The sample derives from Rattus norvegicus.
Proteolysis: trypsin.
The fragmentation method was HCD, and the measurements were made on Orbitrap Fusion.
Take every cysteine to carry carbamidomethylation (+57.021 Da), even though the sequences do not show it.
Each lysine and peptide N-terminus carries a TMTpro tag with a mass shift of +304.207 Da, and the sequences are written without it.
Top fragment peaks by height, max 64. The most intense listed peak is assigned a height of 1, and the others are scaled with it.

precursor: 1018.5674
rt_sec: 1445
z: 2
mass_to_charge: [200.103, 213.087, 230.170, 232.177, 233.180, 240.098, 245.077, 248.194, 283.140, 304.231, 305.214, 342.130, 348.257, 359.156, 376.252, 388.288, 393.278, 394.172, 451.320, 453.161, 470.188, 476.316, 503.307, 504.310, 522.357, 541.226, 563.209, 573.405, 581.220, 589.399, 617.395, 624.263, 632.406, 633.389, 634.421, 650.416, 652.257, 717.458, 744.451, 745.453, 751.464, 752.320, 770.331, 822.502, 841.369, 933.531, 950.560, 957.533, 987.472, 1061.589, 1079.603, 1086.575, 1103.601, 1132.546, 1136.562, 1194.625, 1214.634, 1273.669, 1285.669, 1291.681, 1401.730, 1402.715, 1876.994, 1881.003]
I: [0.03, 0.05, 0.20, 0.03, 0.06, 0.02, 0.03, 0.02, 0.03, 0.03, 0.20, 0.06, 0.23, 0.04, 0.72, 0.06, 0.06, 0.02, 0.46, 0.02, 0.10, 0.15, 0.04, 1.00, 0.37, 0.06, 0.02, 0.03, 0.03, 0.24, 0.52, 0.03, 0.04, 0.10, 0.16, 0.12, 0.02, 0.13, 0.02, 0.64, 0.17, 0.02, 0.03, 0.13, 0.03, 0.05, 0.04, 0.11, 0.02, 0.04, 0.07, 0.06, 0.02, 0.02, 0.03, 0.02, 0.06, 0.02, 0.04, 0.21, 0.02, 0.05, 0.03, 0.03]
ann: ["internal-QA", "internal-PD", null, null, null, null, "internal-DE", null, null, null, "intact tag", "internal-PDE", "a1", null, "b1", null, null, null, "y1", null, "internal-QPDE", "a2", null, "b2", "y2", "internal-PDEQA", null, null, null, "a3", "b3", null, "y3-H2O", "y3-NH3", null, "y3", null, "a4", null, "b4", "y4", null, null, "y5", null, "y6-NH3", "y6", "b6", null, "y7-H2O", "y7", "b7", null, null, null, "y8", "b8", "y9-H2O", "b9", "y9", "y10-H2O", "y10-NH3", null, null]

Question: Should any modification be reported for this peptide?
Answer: No.

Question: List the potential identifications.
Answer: AQIQPDEQATQAK, probability 0.99

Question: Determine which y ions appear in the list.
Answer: y1, y2, y3, y4, y5, y6, y7, y8 and y9.

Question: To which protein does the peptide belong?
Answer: A-kinase anchor protein 5 (Akap5, P24587), residues 158 to 170.